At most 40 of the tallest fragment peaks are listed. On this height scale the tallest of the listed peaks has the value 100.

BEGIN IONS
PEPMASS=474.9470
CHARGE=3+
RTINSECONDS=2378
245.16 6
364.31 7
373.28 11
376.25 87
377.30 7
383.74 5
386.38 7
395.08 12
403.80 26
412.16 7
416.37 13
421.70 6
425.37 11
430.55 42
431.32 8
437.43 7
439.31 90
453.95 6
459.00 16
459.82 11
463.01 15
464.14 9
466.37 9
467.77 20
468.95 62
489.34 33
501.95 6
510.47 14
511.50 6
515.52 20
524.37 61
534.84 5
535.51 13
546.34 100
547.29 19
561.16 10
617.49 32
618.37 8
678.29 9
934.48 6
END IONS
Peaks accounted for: 376.25 y1; 489.34 y2; 245.16 y2²⁺; 546.34 y3; 617.49 y4; 373.28 y5²⁺; 678.29 b6; 403.80 b7²⁺; 439.31 b8²⁺; 934.48 b9; 467.77 b9²⁺; 524.37 b10²⁺; 364.31 y5-H2O²⁺; 468.95 prec-H2O³⁺; 377.30 y1+i; 547.29 y3+i; 618.37 y4+i
Shortlist:
- LGHELQQAGLK(tmt) (99%)
Modifications: a TMT 6/10/11-plex tag on K11
Formula: C60[13C]4H108N17[15N]O18
Theoretical neutral mass: 1421.8194 Da
Precursor error: -0.1 ppm
Matched intensity: 69%
Cleavages seen: 5 of 10
Organism: Homo sapiens
Precursor neutral mass: 1421.819 Da
Order not shown by the fragments: L1-Q6

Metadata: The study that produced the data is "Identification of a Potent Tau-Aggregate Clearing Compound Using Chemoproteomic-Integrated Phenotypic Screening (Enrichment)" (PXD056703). Taxon: Homo sapiens. Sample details: strain: SH-SY5Y; material: cell lysate; extract: streptavidin enrichment of probe-labelled proteins. Proteolysis: trypsin. MS instrument: Orbitrap Fusion Lumos | fragmentation: CID. Fragment m/z values are accurate only to about 0.5.